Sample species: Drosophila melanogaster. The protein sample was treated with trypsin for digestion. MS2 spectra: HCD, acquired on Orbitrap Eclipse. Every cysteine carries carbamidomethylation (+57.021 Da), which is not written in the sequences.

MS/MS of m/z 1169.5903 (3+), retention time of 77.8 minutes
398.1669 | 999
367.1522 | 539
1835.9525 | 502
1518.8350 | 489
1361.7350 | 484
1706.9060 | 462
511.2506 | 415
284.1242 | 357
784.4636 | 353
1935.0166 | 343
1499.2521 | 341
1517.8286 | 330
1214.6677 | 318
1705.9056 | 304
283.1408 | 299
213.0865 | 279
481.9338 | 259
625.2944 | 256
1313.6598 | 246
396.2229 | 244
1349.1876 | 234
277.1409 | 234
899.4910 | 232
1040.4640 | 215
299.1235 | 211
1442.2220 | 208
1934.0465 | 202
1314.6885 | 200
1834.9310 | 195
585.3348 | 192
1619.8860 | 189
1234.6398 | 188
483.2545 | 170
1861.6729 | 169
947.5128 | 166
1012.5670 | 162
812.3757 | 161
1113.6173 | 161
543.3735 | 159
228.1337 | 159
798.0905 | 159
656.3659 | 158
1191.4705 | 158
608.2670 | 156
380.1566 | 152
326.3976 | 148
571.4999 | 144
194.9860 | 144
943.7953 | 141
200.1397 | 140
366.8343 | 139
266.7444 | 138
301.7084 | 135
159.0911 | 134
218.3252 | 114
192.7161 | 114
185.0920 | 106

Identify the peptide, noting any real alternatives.
DPANINWASAGAEYIVESTGVFTTIDKASTHLK
Certainty: near certain, 99%

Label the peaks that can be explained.
159.0911 is imm W | 185.0920 is a2 | 200.1397 is int KA | 213.0865 is b2 | 228.1337 is int NI | 283.1408 is int PAN | 284.1242 is b3 | 380.1566 is b4-H2O | 396.2229 is int PANI | 398.1669 is b4 | 483.2545 is a5 | 511.2506 is b5 | 585.3348 is y5 | 608.2670 is b6-NH3 | 625.2944 is b6 | 656.3659 is y6 | 784.4636 is y7 | 899.4910 is y8 | 1012.5670 is y9 | 1040.4640 is b10 | 1113.6173 is y10 | 1214.6677 is y11 | 1361.7350 is y12 | 1517.8286 is y14 | 1518.8350 is y14 iso1 | 1705.9056 is y16 | 1706.9060 is y16 iso1 | 1834.9310 is y17 | 1934.0465 is y18

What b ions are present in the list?
b2, b3, b4, b5, b6 and b10.

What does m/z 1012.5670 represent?
The peak at m/z 1012.5670 is the ion y9, which here means the last 9 residues (IDKASTHLK), charge 1+.